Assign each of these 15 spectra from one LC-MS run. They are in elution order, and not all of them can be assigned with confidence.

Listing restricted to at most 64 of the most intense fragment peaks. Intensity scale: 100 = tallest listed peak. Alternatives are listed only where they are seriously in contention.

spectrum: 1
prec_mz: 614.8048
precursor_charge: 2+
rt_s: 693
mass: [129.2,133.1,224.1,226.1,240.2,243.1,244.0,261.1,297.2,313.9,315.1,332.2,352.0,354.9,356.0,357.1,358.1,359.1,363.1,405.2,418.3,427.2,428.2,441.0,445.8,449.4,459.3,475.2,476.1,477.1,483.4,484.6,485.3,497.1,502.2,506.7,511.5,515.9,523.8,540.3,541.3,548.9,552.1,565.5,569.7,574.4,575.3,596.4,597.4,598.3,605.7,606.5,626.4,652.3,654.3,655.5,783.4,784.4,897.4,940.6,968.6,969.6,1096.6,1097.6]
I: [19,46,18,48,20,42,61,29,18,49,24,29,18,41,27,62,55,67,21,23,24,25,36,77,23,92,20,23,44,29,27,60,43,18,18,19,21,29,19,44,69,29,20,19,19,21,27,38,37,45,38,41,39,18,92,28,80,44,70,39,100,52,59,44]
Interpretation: NGRVNIENAQN - 99%
Modifications: none | Matched intensity: 42% | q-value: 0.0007 | Species: Ruminiclostridium cellulolyticum | Observed mass: 1227.595 Da
Peak annotations:
133.1	y1
243.1	y2-H2O
261.1	y2
332.2	y3
427.2	b4
428.2	y4-H2O
449.4	b8²⁺
541.3	b5
548.9	b10²⁺ or y10-H2O²⁺
575.3	y5
605.7	precursor-H2O²⁺
654.3	b6
655.5	b6 13C
783.4	b7
784.4	b7 13C
897.4	b8
968.6	b9
969.6	b9 13C
1096.6	b10
1097.6	b10 13C

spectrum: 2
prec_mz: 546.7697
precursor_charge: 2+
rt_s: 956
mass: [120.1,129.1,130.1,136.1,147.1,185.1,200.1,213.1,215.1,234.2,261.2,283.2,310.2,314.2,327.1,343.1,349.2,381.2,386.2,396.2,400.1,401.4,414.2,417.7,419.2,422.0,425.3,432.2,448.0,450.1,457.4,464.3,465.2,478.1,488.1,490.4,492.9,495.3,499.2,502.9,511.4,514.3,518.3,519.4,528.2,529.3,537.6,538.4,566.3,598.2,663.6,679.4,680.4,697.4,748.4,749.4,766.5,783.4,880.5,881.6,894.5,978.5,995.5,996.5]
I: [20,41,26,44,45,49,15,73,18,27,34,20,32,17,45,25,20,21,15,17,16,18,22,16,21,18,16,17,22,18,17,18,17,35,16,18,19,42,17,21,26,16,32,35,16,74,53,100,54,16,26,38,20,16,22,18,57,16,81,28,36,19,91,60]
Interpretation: PDNSLANAYK - 99%
Modifications: none | Matched intensity: 51% | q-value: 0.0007 | Species: Ruminiclostridium cellulolyticum | Observed mass: 1091.525 Da
Peak annotations:
129.1	y1-H2O
136.1	imm. Y
147.1	y1
185.1	a2
213.1	b2
310.2	y2
327.1	b3
381.2	y3
386.2	a4
396.2	b4-H2O
414.2	b4
495.3	y4
537.6	precursor-H2O²⁺
566.3	y5
598.2	b6
679.4	y6
680.4	y6 13C
748.4	y7-H2O
766.5	y7
783.4	b8
880.5	y8
881.6	y8 13C
978.5	y9-NH3
995.5	y9
996.5	y9 13C

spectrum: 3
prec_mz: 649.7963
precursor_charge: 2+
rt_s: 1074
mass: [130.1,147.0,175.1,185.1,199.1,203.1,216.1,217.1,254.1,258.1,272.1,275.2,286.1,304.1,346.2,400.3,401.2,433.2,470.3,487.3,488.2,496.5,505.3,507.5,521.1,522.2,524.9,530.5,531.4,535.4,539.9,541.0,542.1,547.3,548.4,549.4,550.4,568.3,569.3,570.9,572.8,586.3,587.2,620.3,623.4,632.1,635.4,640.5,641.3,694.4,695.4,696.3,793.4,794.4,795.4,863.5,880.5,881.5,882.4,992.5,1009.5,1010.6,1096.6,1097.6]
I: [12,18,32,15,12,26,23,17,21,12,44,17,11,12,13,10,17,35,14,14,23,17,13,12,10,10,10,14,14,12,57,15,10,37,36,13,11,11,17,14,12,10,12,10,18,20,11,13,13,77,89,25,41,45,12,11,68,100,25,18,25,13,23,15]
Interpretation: DSSQSVFN[Deamidated]SAQK - 85% or DSSQ[Deamidated]SVFNSAQK - 5%
The fragments leave the site open.
Modifications: deamidation on N8 | Matched intensity: 52% | Species: Ruminiclostridium cellulolyticum | Observed mass: 1297.578 Da
Peak annotations (best match):
130.1	y1-NH3
147.0	y1
175.1	a2
185.1	b2-H2O
203.1	b2
258.1	y2-NH3
272.1	b3-H2O
275.2	y2
346.2	y3
401.2	b4-NH3
433.2	y4
488.2	b5-NH3
505.3	b5 or y9²⁺
539.9	y10-H2O²⁺
586.3	b6-H2O
587.2	b6-NH3
695.4	y6
696.3	y6 13C
794.4	y7
795.4	y7 13C
881.5	y8
882.4	y8 13C
992.5	y9-NH3
1009.5	y9
1010.6	y9 13C
1096.6	y10
1097.6	y10 13C

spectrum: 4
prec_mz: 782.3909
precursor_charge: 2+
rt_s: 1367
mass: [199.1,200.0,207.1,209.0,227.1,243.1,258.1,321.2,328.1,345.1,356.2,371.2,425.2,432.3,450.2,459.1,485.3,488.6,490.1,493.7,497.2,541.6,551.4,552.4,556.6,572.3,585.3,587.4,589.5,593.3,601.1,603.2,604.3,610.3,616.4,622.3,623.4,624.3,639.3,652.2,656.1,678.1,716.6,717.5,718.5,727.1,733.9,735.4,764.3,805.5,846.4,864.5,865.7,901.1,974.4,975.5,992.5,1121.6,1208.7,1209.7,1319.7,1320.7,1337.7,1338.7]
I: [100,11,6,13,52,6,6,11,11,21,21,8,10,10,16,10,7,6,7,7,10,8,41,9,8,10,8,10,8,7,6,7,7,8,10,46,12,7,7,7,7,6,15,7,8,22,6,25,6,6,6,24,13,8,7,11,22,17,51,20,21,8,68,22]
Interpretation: LIESEQEIATQ[Deamidated]SSK - 99%
Modifications: deamidation on Q11 | Matched intensity: 69% | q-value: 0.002 | Species: Ruminiclostridium cellulolyticum | Observed mass: 1562.767 Da
Peak annotations:
199.1	a2
227.1	b2
321.2	y3
328.1	a3
356.2	b3
425.2	b4-H2O
432.3	y4-H2O
450.2	y4
497.2	y9²⁺
551.4	y5
552.4	y5 13C
572.3	b5
604.3	y6-H2O
622.3	y6
623.4	y6 13C
718.5	y7-NH3
735.4	y7
846.4	y8-H2O
864.5	y8
974.4	y9-H2O
975.5	y9-NH3
992.5	y9
1121.6	y10
1208.7	y11
1209.7	y11 13C
1319.7	y12-H2O
1320.7	y12-H2O 13C
1337.7	y12
1338.7	y12 13C

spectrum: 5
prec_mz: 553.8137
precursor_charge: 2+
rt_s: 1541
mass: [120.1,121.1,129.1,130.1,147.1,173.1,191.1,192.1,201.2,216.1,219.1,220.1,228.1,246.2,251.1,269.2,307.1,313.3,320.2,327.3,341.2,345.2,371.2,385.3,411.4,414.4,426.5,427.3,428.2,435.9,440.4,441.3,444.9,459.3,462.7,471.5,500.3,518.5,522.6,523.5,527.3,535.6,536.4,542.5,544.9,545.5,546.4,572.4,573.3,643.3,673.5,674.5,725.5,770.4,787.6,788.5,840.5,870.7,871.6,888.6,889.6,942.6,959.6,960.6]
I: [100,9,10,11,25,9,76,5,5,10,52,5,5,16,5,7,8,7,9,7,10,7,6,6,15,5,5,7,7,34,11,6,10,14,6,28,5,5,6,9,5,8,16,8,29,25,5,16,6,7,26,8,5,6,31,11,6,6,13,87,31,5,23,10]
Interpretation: FATNTLNVVK - 99%
Modifications: none | Matched intensity: 62% | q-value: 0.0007 | Species: Ruminiclostridium cellulolyticum | Observed mass: 1105.613 Da
Peak annotations:
129.1	y1-H2O
130.1	y1-NH3
147.1	y1
191.1	a2
201.2	b2-H2O
219.1	b2
228.1	y2-H2O
246.2	y2
320.2	b3
327.3	y3-H2O
345.2	y3
435.9	y8-H2O²⁺
444.9	y8²⁺
459.3	y4
471.5	y9-H2O²⁺
544.9	precursor-H2O²⁺
572.4	y5
573.3	y5 13C
673.5	y6
674.5	y6 13C
770.4	y7-NH3
787.6	y7
788.5	y7 13C
871.6	y8-NH3
888.6	y8
889.6	y8 13C
959.6	y9
960.6	b9

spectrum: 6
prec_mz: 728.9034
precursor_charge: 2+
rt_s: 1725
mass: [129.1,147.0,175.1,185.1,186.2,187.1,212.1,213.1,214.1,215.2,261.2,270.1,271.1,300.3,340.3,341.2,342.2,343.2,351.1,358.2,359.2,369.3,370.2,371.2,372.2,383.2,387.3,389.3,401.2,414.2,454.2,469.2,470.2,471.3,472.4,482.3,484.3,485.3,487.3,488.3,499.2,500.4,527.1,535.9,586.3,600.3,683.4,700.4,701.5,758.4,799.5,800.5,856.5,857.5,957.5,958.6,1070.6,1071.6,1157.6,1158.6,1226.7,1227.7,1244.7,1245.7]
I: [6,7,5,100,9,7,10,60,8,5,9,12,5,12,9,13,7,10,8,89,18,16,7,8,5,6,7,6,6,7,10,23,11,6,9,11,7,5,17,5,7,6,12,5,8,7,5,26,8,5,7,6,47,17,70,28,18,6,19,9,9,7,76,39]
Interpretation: LVSSLTGVNVQ[Deamidated]PNK - 90% or LVSSLTGVNVQPN[Deamidated]K - 5%
The fragments leave the site open.
Modifications: deamidation on Q11 | Matched intensity: 78% | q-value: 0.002 | Species: Ruminiclostridium cellulolyticum | Observed mass: 1455.792 Da
Peak annotations (best match):
129.1	y1-H2O
147.0	y1
185.1	a2
213.1	b2
261.2	y2
300.3	b3
340.3	y3-H2O
341.2	y3-NH3
358.2	y3
359.2	y3 13C
369.3	b4-H2O
387.3	b4
469.2	y4-H2O
472.4	a5
482.3	b5-H2O
487.3	y4
488.3	y4 13C
500.4	b5
535.9	y10²⁺
586.3	y5
683.4	y6-NH3
700.4	y6
701.5	y6 13C
799.5	y7
856.5	y8
857.5	y8 13C
957.5	y9
958.6	y9 13C
1070.6	y10
1157.6	y11
1158.6	y11 13C
1226.7	y12-H2O
1244.7	y12
1245.7	y12 13C

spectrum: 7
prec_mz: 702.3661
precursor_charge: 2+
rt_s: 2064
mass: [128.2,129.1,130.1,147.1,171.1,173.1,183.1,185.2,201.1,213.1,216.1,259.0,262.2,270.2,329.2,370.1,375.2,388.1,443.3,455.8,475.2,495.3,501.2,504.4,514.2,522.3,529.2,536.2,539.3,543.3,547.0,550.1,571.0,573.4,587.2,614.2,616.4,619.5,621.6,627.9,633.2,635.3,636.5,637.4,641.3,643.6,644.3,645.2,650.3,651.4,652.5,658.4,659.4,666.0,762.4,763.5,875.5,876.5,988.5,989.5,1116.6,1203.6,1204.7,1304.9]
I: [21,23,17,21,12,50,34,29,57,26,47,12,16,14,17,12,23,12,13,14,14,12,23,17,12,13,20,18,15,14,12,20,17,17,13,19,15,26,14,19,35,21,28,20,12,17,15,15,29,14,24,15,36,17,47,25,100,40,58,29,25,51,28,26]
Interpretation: VTSQIIQ[Deamidated]EELDK - 99%
Modifications: deamidation on Q7 | Matched intensity: 47% | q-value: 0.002 | Species: Ruminiclostridium cellulolyticum | Observed mass: 1402.718 Da
Peak annotations:
129.1	y1-H2O
147.1	y1
173.1	a2
183.1	b2-H2O
201.1	b2
262.2	y2
270.2	b3-H2O
375.2	y3
501.2	a5
504.4	y4
633.2	y5
762.4	y6
763.5	y6 13C
875.5	y7
876.5	y7 13C
988.5	y8
989.5	y8 13C
1116.6	y9
1203.6	y10
1204.7	y10 13C

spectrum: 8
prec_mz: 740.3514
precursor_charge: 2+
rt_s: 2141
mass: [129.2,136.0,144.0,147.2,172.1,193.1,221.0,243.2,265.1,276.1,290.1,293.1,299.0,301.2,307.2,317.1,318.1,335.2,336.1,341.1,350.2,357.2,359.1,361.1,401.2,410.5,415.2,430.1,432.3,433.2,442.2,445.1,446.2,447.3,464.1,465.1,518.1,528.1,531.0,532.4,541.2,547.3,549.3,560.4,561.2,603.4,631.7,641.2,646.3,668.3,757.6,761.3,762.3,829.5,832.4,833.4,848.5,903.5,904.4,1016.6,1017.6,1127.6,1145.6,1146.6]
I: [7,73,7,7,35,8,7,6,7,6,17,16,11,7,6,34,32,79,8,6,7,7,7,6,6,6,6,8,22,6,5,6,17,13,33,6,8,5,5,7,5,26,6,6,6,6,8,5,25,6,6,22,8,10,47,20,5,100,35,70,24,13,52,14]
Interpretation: NGYEIAADVDN[Deamidated]GLK - 95%
Modifications: deamidation on N11 | Matched intensity: 74% | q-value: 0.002 | Species: Ruminiclostridium cellulolyticum | Observed mass: 1478.688 Da
Peak annotations:
129.2	y1-H2O
136.0	imm. Y
144.0	a2
147.2	y1
172.1	b2
243.2	y2-NH3
307.2	a3
317.1	y3 or b3-H2O
335.2	b3
415.2	y4-NH3
432.3	y4
433.2	y4 13C
446.2	b4-H2O
464.1	b4
465.1	b4 13C
547.3	y5
549.3	a5
646.3	y6
761.3	y7
762.3	y7 13C
832.4	y8
833.4	y8 13C
903.5	y9
904.4	y9 13C
1016.6	y10
1017.6	y10 13C
1127.6	y11-H2O
1145.6	y11
1146.6	y11 13C

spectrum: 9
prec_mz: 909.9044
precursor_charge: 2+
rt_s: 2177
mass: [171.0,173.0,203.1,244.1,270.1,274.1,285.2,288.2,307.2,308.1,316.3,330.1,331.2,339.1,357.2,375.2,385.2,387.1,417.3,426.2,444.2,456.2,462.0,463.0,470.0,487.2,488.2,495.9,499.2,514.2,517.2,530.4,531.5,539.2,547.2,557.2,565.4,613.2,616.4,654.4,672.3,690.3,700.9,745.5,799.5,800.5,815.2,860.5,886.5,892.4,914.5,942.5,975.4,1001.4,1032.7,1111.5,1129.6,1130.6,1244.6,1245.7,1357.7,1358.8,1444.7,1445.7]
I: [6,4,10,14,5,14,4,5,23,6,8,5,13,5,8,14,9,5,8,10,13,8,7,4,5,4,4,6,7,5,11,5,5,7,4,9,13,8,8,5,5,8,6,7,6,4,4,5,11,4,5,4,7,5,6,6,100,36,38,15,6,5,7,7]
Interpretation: SDATSLDPGDDQ[Deamidated]VWSPK - 98%
Modifications: deamidation on Q12 | Matched intensity: 64% | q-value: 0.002 | Species: Ruminiclostridium cellulolyticum | Observed mass: 1817.794 Da
Peak annotations:
203.1	b2
244.1	y2
274.1	b3
331.2	y3
357.2	b4-H2O
375.2	b4
444.2	b5-H2O
462.0	b5
499.2	y4-H2O
517.2	y4
547.2	a6
557.2	b6-H2O
565.4	y10²⁺
616.4	y5
672.3	b7-H2O
690.3	b7
745.5	y6
860.5	y7
975.4	y8
1111.5	y10-H2O
1129.6	y10
1130.6	y10 13C
1244.6	y11
1245.7	y11 13C
1357.7	y12
1358.8	y12 13C
1444.7	y13
1445.7	y13 13C

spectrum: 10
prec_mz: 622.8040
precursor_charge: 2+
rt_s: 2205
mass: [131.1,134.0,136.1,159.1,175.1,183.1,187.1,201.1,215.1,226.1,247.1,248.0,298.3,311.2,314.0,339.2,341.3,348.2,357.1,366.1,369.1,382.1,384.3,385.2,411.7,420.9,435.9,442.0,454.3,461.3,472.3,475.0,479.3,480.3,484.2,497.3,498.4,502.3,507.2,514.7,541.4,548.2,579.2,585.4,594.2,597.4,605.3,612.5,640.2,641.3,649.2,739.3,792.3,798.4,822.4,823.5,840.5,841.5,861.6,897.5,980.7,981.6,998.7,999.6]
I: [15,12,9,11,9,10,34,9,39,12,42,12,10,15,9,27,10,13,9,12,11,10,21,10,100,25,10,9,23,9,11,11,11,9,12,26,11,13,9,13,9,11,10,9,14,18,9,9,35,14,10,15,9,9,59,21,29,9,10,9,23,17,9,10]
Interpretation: ASPGAIDADVTLD - 99%
Modifications: none | Matched intensity: 20% | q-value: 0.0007 | Species: Ruminiclostridium cellulolyticum | Observed mass: 1243.593 Da
Peak annotations:
131.1	a2
134.0	y1
159.1	b2
247.1	y2
348.2	y3
366.1	b5-H2O
384.3	b5
479.3	b6-H2O
497.3	b6
498.4	b6 13C
612.5	b7
798.4	b9
861.6	y8
897.5	b10

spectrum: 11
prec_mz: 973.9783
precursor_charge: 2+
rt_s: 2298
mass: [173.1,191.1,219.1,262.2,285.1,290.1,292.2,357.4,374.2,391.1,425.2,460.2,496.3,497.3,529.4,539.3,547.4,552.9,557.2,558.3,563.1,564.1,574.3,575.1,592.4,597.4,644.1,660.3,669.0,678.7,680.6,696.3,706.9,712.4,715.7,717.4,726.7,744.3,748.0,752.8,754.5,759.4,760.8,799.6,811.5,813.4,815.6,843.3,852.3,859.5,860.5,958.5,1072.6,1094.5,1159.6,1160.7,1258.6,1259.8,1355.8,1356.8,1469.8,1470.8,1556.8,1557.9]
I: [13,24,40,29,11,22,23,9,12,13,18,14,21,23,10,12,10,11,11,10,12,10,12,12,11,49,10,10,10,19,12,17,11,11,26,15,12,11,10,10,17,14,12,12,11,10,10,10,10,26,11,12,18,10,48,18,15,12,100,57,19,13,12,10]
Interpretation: FAATSNPVSNVYVTAYKD - 99%
Modifications: none | Matched intensity: 58% | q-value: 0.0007 | Species: Ruminiclostridium cellulolyticum | Observed mass: 1945.942 Da
Peak annotations:
191.1	a2
219.1	b2
262.2	y2 or a3
290.1	b3
391.1	b4
425.2	y3
460.2	b5-H2O
496.3	y4
574.3	b6-H2O
592.4	b6
597.4	y5
696.3	y6
859.5	y7
860.5	y7 13C
958.5	y8
1072.6	y9
1159.6	y10
1160.7	y10 13C
1258.6	y11
1259.8	y11 13C
1355.8	y12
1356.8	y12 13C
1469.8	y13
1470.8	y13 13C
1556.8	y14
1557.9	y14 13C

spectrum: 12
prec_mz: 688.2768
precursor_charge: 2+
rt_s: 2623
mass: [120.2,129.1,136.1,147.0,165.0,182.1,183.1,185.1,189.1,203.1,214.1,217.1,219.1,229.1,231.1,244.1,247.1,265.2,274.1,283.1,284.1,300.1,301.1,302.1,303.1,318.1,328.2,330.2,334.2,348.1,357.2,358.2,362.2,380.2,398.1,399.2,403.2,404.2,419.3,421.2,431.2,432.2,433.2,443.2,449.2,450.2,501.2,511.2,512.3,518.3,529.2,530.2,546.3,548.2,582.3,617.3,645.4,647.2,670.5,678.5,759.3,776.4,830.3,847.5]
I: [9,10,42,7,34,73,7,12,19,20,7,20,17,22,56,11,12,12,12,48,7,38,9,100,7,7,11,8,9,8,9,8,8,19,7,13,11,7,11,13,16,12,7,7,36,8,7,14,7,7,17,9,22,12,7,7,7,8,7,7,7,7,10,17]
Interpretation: DDAFVNNAMDTY - 99%
Modifications: none | Matched intensity: 55% | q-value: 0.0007 | Species: Ruminiclostridium cellulolyticum | Observed mass: 1374.539 Da
Peak annotations:
120.2	imm. F
136.1	imm. Y
182.1	y1
203.1	a2
231.1	b2
265.2	y2-H2O
274.1	a3
283.1	y2
302.1	b3
380.2	y3-H2O
398.1	y3
421.2	a4
431.2	b4-H2O
449.2	b4
450.2	b4 13C
511.2	y4-H2O
529.2	y4
548.2	b5
582.3	y5-H2O
645.4	b6-NH3
759.3	b7-NH3
776.4	b7
830.3	b8-NH3
847.5	b8

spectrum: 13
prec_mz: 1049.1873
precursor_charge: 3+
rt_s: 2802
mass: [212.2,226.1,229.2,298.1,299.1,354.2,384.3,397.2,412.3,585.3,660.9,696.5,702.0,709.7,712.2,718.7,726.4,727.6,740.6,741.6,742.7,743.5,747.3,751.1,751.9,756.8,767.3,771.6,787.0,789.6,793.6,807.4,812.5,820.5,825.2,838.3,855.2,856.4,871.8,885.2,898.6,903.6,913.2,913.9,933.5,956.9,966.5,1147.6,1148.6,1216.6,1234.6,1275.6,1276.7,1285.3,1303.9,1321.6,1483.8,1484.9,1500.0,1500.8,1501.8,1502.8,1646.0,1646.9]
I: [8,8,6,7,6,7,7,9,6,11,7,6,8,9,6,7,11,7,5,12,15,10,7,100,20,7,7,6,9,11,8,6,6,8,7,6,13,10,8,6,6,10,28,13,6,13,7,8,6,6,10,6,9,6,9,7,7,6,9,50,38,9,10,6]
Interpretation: DLSVSGTM[Oxidation]LSGGISPNIPQQYQN[Deamidated]GVNAGPVK - 60% or DLSVSGTM[Oxidation]LSGGISPNIPQQYQ[Deamidated]NGVNAGPVK - 25% or something else - 15%
The fragments leave the site open.
Species: Ruminiclostridium cellulolyticum | Observed mass: 3144.540 Da
Peak annotations (best match):
298.1	b3-H2O
397.2	b4-H2O
585.3	y6
709.7	b15²⁺
741.6	y8
751.1	y14²⁺
871.8	b18²⁺
913.2	y17²⁺
956.9	y18²⁺
966.5	y10-H2O
1147.6	y11
1148.6	y11 13C
1216.6	b13-H2O
1234.6	b13
1275.6	y12
1285.3	y25-H2O²⁺
1321.6	b14
1483.8	y14-NH3
1484.9	y14-NH3 13C
1500.8	y14
1501.8	y14 13C
1646.0	b17
1646.9	b17 13C

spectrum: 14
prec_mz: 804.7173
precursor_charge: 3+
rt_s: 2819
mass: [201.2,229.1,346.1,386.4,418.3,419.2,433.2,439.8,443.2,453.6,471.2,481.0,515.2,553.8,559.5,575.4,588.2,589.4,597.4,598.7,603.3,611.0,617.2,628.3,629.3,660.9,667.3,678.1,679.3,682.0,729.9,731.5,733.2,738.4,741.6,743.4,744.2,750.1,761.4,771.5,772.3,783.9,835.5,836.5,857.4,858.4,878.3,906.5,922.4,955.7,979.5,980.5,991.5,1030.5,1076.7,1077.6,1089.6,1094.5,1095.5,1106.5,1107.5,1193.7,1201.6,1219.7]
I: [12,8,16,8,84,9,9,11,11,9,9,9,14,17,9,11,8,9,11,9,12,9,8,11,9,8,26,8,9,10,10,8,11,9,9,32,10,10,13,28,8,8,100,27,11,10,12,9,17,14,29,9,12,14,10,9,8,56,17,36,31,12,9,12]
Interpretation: ISYPAW[Dioxidation]QIDLVDGSPASM[Oxidation]ANTK - 90%
Modifications: dioxidation on W6 and oxidation on M18 | Matched intensity: 52% | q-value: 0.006 | Species: Ruminiclostridium cellulolyticum | Observed mass: 2411.130 Da
Peak annotations:
201.2	b2
346.1	b3-H2O
418.3	y8²⁺
433.2	y4
443.2	b4-H2O
597.4	y12²⁺
667.3	y6
738.4	y7
835.5	y8
836.5	y8 13C
922.4	y9
979.5	y10
980.5	y10 13C
991.5	b8
1089.6	b9-NH3
1094.5	y11
1095.5	y11 13C
1106.5	b9 or y20²⁺
1193.7	y12
1201.6	b10-H2O
1219.7	b10

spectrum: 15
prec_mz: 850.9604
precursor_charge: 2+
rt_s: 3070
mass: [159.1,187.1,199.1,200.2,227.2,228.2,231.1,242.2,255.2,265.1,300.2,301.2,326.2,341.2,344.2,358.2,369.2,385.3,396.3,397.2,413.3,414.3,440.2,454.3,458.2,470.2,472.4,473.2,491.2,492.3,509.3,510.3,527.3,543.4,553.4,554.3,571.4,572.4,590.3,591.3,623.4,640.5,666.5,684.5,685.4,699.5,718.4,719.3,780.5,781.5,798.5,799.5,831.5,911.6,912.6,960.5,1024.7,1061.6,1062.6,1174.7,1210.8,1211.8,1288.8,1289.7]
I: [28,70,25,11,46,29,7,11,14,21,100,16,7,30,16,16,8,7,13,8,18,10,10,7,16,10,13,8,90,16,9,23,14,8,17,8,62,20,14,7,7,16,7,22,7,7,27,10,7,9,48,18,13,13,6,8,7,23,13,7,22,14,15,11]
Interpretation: SVLINITEIKVPEMD - 99%
Modifications: none | Matched intensity: 54% | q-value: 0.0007 | Species: Ruminiclostridium cellulolyticum | Observed mass: 1699.906 Da
Peak annotations:
159.1	a2
187.1	b2
265.1	y2
300.2	b3
385.3	a4
413.3	b4
491.2	y4
492.3	y4 13C
509.3	b5-H2O
510.3	b5-NH3
527.3	b5
590.3	y5
591.3	y5 13C
623.4	b6-NH3
640.5	b6
718.4	y6
719.3	y6 13C
798.5	y14-H2O²⁺
831.5	y7
960.5	y8
1061.6	y9
1062.6	y9 13C
1174.7	y10
1210.8	b11
1211.8	b11 13C
1288.8	y11
1289.7	y11 13C

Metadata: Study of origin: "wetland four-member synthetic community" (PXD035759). Sample conditions: organism: Ruminiclostridium cellulolyticum + Desulfovibrio vulgaris + Methanospirillum hungatei + Methanosaeta concilii; strain: H10 + Hildenborough + JF-1 + GP6; material: cells (quad-culture cell pellet); medium: modified VM medium with 10 g/L cellulose. The digestion used trypsin. Acquisition: HCD on LTQ Orbitrap Elite. Fragment m/z values are accurate only to about 0.5.